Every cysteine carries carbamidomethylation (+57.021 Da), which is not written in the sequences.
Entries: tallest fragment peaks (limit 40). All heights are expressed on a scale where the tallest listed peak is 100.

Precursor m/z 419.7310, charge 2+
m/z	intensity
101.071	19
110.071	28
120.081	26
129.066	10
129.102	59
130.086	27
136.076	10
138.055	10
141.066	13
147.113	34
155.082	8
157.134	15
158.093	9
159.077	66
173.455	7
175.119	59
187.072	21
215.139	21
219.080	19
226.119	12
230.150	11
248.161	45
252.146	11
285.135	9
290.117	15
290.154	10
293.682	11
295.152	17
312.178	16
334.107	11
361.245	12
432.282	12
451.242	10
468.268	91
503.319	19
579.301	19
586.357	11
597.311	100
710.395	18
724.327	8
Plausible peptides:
* GAIEGVHR	confident, 99%
PTMs: none
Precursor mass error: +2.1 ppm
Intensity explained: 53%
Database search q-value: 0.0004
Source protein: Ribonuclease HII (rnhB, Q8RDX3)
Assignments:
* 597.311 = y5
* 468.268 = y4
* 159.077 = internal-EG-CO
* 175.119 = y1
* 110.071 = immonium H
* 187.072 = internal-EG
* 579.301 = y5-H2O
* 101.071 = a2
* 710.395 = y6
* 295.152 = y2-NH3
* 312.178 = y2
* 129.066 = b2
* 290.154 = y5-H2O²⁺
* 451.242 = y4-NH3
* 158.093 = y1-NH3

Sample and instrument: The biological source of the sample is Fusobacterium nucleatum subsp. nucleatum ATCC 23726. Recorded for this sample: strain: ATCC 23726; material: cells; genome: NZ_CP028109.1. Proteolysis was carried out with trypsin. Mass spectrometer: Orbitrap Fusion. Fragmentation method: HCD.